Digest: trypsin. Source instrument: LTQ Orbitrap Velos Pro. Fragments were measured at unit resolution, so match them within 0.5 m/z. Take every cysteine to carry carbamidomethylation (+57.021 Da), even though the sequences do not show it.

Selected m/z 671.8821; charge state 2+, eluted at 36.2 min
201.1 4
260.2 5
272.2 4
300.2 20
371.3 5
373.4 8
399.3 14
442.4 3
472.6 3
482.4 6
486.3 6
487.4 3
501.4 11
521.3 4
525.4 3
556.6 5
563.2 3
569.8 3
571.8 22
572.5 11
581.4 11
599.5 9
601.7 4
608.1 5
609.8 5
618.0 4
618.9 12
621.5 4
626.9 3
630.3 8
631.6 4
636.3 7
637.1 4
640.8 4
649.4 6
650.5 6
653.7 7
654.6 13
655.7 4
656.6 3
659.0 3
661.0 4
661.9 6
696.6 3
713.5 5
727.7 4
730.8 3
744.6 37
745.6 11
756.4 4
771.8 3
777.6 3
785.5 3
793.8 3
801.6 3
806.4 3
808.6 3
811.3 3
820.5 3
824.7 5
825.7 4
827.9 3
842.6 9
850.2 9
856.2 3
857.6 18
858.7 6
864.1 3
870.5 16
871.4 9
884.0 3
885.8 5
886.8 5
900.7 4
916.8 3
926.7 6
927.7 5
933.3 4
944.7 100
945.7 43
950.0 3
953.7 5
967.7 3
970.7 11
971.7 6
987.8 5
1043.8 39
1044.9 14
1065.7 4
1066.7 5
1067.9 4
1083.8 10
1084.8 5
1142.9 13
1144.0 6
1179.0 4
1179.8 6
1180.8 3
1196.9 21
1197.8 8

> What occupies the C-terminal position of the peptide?
Residue: lysine (K).

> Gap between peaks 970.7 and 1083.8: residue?
The spacing comes out at 113.1. That corresponds to leucine or isoleucine (L/I), residue mass 113.1.

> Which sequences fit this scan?
AEVVSLNEQIIK
Probability correct: 0.99

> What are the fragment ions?
944.7 -> y8, 945.7 -> y8 M+1, 1043.8 -> y9, 744.6 -> y6, 571.8 -> y10^2, 1196.9 -> b11, 300.2 -> b3, 857.6 -> y7, 399.3 -> b4, 1044.9 -> y9 M+1, 1142.9 -> y10, 501.4 -> y4, 581.4 -> b6-18, 745.6 -> y6 M+1, 970.7 -> b9, 1083.8 -> b10, 842.6 -> b8, 599.5 -> b6, 1197.8 -> b11 M+1, 373.4 -> y3, 926.7 -> y8-18, 486.3 -> b5, 1144.0 -> y10 M+1, 1179.8 -> b11-17, 858.7 -> y7 M+1, 971.7 -> b9 M+1, 1084.8 -> b10 M+1, 371.3 -> a4, 713.5 -> b7, 1066.7 -> b10-17, 1067.9 -> b10-17 M+1, 1065.7 -> b10-18, 696.6 -> b7-17, 1180.8 -> b11-17 M+1, 487.4 -> b5 M+1